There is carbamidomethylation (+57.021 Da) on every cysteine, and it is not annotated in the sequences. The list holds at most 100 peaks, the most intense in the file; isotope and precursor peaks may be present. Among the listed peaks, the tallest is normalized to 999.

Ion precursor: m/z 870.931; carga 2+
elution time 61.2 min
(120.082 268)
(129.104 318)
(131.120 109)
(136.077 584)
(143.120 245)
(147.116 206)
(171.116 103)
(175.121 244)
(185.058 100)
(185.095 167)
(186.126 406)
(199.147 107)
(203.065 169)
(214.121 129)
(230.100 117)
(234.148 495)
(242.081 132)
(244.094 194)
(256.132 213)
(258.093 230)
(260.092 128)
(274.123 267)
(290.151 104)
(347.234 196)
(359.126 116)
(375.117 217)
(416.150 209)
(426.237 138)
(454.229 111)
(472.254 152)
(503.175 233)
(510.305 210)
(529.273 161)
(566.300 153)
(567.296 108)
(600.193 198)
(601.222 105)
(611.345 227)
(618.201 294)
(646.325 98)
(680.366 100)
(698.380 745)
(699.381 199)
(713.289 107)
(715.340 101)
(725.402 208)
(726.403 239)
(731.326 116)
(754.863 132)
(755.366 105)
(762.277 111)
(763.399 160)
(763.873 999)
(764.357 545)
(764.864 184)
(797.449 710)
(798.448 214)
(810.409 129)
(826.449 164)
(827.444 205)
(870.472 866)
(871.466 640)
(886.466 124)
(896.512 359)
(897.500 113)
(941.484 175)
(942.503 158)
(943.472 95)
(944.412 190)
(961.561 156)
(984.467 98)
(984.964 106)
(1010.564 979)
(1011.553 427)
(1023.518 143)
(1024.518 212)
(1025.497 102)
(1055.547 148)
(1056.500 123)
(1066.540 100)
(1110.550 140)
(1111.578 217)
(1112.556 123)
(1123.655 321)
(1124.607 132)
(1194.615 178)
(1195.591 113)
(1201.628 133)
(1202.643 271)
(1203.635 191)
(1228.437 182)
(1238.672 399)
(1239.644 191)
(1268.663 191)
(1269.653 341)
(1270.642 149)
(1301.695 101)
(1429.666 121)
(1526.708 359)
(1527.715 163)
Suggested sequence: DSGDQDINVVSTYISK
Confidence: 99%
Elemental formula: C73H117N19O30
Calculated monoisotopic mass: 1739.8214 Da
Share of listed intensity explained: 36%
Bond coverage: 14 of 15
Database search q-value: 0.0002
From protein: 5'-nucleotidase (NT5E, P21589)
Taxon: Homo sapiens
Measured neutral mass: 1739.847 Da
Annotated peaks: 129.104 [y1-H2O], 136.077 [imm(Y)], 147.116 [y1], 185.058 [b2-H2O], 203.065 [b2], 234.148 [y2], 242.081 [b3-H2O], 260.092 [b3], 347.234 [y3], 359.126 [internal-DQD], 375.117 [b4], 503.175 [b5], 510.305 [y4], 600.193 [b6-H2O], 611.345 [y5], 618.201 [b6], 680.366 [y6-H2O], 698.380 [y6], 699.381 [y6 13C], 713.289 [b7-H2O], 797.449 [y7], 798.448 [y7 13C], 896.512 [y8], 944.412 [b9], 1010.564 [y9], 1123.655 [y10], 1238.672 [y11]

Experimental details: This sample is of Homo sapiens origin. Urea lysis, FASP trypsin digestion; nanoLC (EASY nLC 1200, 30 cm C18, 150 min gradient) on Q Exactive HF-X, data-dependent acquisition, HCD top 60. The sample: strain: HK-2; material: cells. Proteins were subjected to digestion with trypsin. MS2 fragmentation method: HCD.